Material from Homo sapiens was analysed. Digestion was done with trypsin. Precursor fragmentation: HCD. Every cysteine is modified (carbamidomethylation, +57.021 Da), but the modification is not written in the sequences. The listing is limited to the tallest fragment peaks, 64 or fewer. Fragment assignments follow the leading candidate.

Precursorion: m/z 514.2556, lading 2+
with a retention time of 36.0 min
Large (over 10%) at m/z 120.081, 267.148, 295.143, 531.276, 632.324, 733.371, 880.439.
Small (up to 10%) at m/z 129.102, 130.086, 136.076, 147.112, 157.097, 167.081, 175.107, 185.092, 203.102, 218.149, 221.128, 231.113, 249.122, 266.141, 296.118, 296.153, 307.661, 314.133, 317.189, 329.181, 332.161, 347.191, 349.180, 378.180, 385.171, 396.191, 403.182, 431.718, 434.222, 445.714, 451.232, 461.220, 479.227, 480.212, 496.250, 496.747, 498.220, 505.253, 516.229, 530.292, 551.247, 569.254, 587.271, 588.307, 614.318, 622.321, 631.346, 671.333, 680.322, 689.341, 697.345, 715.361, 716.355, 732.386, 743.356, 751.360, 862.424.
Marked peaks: 120.08 imm(F), 129.10 y1-H2O, 130.09 y1-NH3, 147.11 y1, 157.10 internal-PS-CO, 167.08 internal-PS-H2O, 175.11 internal-TT-CO, 185.09 internal-PS, 203.10 internal-TT, 218.15 y2, 221.13 internal-FT-CO, 231.11 internal-FT-H2O, 249.12 internal-FT, 266.14 y5 2+, 267.15 a2, 295.14 b2, 307.66 y6-H2O 2+, 314.13 internal-PSQ(deam), 329.18 y3-H2O, 347.19 y3, 378.18 b3-H2O, 385.17 internal-PSQ(deam)A, 396.19 b3, 431.72 y8-H2O 2+, 434.22 y4, 479.23 b4-H2O, 505.25 prec-H2O 2+, 531.28 y5, 614.32 y6-H2O, 632.32 y6, 715.36 y7-H2O, 733.37 y7, 862.42 y8-H2O, 880.44 y8
Best hit: FFTTPSQ(deam)AK
Estimated confidence: probable, 90%
Close rivals: none in contention
Calculated mass: 1026.5022 Da | Share of listed intensity explained: 86% | Cleavages seen: 8 of 8 | From protein: Protein TESPA1 (TESPA1, A2RU30) | Neutral mass: 1026.497 Da | Residues the ladder does not order: none